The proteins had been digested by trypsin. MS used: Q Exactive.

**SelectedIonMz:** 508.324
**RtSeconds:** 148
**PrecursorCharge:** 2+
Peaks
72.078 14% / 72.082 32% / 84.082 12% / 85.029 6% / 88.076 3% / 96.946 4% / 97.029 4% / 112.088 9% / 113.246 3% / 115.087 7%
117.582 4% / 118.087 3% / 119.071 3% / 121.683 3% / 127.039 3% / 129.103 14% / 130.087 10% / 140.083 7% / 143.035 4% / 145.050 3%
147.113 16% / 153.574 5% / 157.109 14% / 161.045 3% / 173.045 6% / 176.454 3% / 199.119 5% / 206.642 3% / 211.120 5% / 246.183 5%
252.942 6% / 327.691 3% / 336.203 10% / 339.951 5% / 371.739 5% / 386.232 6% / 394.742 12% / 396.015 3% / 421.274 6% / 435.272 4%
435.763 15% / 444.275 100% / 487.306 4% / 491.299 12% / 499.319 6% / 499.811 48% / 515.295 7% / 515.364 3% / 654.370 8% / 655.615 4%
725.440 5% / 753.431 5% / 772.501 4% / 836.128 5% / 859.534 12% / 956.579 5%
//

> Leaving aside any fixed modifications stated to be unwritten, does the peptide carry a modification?
No, none to report.

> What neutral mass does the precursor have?
It comes to 1014.633 Da, via (m/z − 1.00728) × 2.

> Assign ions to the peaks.
72.082 imm. V, 84.082 imm. K-NH3, 112.088 imm. R-NH3, 129.103 y1-H2O, 130.087 y1-NH3, 147.113 y1, 246.183 y2, 327.691 b6-NH3²⁺, 336.203 b6²⁺, 421.274 y8-H2O²⁺, 435.272 b8²⁺, 499.319 parent-H2O²⁺, 499.811 parent-NH3²⁺, 515.295 b5, 654.370 b6-NH3, 753.431 b7-NH3, 772.501 y7, 859.534 y8

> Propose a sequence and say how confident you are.
RSTVARVVK
Est. probability: 99%
Runners-up: none in contention

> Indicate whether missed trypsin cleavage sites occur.
2 found, after R1 and R6.

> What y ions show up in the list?
y1, y2, y7 and y8.